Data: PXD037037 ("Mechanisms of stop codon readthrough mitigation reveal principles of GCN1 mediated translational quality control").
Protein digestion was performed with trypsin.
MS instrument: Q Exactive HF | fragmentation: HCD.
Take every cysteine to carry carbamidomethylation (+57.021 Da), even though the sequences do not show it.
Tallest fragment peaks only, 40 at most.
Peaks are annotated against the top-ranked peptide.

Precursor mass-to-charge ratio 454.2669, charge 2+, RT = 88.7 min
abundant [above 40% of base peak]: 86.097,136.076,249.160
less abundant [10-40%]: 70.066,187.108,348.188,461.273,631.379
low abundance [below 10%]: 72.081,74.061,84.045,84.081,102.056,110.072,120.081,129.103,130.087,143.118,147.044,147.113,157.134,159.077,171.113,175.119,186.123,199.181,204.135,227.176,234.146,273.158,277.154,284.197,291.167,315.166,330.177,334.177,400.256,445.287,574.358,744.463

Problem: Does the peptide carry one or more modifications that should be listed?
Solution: No, there is none to report.

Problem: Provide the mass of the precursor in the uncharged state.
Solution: 906.519 Da, where the mass equals 2 times (m/z − 1.00728).

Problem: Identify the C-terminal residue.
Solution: K = lysine.

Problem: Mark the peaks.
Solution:
y1 +K: 147.113
y2 +G: 204.135
y3 +S: 291.167
y4 +G: 348.188
y5 +L: 461.273
y6 +I: 574.358
y7 +G: 631.379
y8 +L: 744.463
b2 +YL: 277.154
b3 +G: 334.177
y1-H2O: 129.103
y1-NH3: 130.087
y2-H2O: 186.123
y2-NH3: 187.108
y3-H2O: 273.158
y4-H2O: 330.177
a2: 249.160
internal LG-CO: 143.118
internal LG: 171.113
internal IL-CO: 199.181
internal IL: 227.176
internal LGI: 284.197
internal LGSG: 315.166
Imm-K-NH3: 84.081
Imm-L/I: 86.097
Imm-Y: 136.076

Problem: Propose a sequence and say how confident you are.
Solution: YLGILGSGK
Certainty: 99%
Alternative assignments: n/a

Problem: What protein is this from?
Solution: Acyl-CoA dehydrogenase family member 9, mitochondrial (acdh-13, H2KYN3, Caenorhabditis elegans), residues 178 to 186.

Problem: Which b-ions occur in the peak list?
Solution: b2 and b3.